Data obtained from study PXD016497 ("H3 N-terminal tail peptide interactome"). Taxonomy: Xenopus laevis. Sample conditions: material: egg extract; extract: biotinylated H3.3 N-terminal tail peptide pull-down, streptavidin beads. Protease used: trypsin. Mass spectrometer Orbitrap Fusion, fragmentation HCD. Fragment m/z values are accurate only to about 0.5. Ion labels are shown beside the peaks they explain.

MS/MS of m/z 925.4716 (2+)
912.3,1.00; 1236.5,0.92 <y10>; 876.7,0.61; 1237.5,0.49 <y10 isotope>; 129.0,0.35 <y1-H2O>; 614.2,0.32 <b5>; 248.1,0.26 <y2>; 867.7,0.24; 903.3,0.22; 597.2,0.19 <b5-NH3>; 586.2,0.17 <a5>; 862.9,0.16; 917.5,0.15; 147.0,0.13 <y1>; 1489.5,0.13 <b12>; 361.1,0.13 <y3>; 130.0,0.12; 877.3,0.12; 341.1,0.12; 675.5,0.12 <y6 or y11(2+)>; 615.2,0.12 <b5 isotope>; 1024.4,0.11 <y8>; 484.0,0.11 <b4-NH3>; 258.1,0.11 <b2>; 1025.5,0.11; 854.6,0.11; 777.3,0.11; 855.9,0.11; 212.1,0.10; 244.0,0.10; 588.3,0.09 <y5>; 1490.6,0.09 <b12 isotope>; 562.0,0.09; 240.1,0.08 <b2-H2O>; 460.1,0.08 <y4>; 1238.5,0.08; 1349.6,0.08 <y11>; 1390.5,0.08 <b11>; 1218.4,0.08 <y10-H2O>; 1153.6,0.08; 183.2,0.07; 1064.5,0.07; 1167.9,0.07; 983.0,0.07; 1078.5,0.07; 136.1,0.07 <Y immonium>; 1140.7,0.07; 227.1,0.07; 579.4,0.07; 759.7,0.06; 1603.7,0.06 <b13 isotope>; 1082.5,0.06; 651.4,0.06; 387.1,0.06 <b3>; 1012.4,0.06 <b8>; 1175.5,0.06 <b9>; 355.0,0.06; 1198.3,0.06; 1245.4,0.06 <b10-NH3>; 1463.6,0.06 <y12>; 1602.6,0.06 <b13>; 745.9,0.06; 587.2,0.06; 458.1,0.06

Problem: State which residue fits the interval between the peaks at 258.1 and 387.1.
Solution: Peak-to-peak difference 129.0; matches glutamate (E), residue mass 129.0.

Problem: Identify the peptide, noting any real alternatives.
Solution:
- KEENLPDWYSQVITK: 99%